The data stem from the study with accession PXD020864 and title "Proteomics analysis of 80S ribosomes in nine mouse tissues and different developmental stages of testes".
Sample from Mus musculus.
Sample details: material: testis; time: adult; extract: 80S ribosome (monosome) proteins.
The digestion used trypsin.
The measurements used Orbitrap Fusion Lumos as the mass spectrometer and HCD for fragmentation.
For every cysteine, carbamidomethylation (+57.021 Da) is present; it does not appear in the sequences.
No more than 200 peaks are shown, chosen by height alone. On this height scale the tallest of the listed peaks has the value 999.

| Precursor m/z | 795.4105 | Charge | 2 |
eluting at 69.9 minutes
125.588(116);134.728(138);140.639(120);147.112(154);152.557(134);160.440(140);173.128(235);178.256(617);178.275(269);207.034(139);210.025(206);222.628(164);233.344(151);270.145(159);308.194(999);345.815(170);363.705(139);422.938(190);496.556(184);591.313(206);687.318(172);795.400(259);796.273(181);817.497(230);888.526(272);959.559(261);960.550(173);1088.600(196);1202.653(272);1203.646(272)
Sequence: TGTQNEAALLALMEK
Reliability: 99%
Other possibilities: nothing close
Mods: none | Molecular formula: C67H116N18O24S | Theoretical neutral mass: 1588.8131 Da | Mass error: -4.2 ppm | Matched intensity: 27% | Neutral mass: 1588.806 Da
Fragment matches: 147.112: y1; 591.313: y5; 817.497: y7; 888.526: y8; 959.559: y9; 1088.600: y10; 1202.653: y11; 1203.646: y11 isotope